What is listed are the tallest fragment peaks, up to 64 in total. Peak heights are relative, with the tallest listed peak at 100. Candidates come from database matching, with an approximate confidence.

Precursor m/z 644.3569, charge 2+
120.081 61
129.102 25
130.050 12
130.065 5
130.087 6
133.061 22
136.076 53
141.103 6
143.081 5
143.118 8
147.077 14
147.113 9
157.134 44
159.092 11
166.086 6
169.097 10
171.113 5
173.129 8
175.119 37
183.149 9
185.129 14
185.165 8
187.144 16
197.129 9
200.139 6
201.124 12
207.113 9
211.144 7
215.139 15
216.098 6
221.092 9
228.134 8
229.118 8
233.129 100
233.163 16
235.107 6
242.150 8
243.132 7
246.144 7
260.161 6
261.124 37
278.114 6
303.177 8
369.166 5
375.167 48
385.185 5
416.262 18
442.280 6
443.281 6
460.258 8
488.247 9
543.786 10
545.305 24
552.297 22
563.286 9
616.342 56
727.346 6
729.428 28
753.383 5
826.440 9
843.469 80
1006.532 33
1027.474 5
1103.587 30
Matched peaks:
  175.119 y1 +R
  303.177 y2 +Q
  416.262 y3 +L
  545.305 y4 +E
  616.342 y5 +A
  729.428 y6 +L
  843.469 y7 +N
  1006.532 y8 +Y
  1103.587 y9 +P
  552.297 y9^2+
  185.129 b2 +AL
  826.440 y7-NH3
  543.786 y9-NH3^2+
  157.134 a2
  183.149 int(LP-CO)
  200.139 int(NL-CO)
  211.144 int(LP)
  215.139 int(EL-CO)
  228.134 int(NL)
  233.129 int(PY-CO)
  242.150 int(LQ)
  243.132 int(EL)
  261.124 int(PY)
  278.114 int(YN)
  375.167 int(PYN)
  488.247 int(LPYN)
  136.076 Imm-Y
Peptide candidates: {"ALPYNLAELQR": "99%"}
Modified residues: none; Theoretical neutral mass: 1286.6983 Da; Explained intensity: 65%; Bonds covered: 9 of 10; From protein: Electrogenic aspartate/glutamate antiporter SLC25A12, mitochondrial (Slc25a12, Q8BH59); Position in protein: 299-309; Taxon: Mus musculus; Precursor neutral mass: 1286.699 Da; Termini: one end was not made by the enzyme; Order not fixed by the main ion series: A1-L2

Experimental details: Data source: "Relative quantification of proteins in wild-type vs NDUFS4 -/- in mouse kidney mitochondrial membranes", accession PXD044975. The sample was obtained from Mus musculus. Recorded for this sample: material: kidney mitochondrial membranes; genotype: Ndufs4 knockout (-/-); health: Leigh syndrome model; time: age 4-5 weeks. Proteins were subjected to digestion with trypsin. Fragmentation was carried out by HCD, with Q Exactive HF as the instrument.